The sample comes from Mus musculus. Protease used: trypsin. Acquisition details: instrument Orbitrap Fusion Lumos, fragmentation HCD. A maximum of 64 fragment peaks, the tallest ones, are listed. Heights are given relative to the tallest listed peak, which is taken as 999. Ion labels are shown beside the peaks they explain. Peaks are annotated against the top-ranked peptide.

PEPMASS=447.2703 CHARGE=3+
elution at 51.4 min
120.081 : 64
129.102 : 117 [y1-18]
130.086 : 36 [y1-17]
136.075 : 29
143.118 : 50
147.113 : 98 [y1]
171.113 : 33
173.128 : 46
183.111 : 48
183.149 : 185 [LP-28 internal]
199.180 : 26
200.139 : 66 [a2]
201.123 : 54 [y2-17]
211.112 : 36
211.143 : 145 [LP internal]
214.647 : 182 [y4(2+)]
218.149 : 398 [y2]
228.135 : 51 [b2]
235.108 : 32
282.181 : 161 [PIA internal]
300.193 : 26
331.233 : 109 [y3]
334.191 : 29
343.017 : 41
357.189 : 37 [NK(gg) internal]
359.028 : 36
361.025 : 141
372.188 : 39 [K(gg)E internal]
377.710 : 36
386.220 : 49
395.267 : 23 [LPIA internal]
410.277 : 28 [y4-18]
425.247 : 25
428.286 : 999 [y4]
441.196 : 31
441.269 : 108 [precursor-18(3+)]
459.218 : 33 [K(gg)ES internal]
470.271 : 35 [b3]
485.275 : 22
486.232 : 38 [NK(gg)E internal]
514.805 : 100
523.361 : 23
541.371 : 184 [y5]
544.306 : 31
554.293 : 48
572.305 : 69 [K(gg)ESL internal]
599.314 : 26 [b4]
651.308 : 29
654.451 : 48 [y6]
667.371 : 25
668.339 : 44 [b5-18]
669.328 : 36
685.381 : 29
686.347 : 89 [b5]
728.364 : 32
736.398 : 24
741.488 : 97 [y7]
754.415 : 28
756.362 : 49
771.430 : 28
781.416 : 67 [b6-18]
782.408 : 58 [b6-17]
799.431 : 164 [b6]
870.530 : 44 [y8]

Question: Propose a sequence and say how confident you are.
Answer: INK(gg)ESLLPIAK
Confidence: high
Close rivals: none close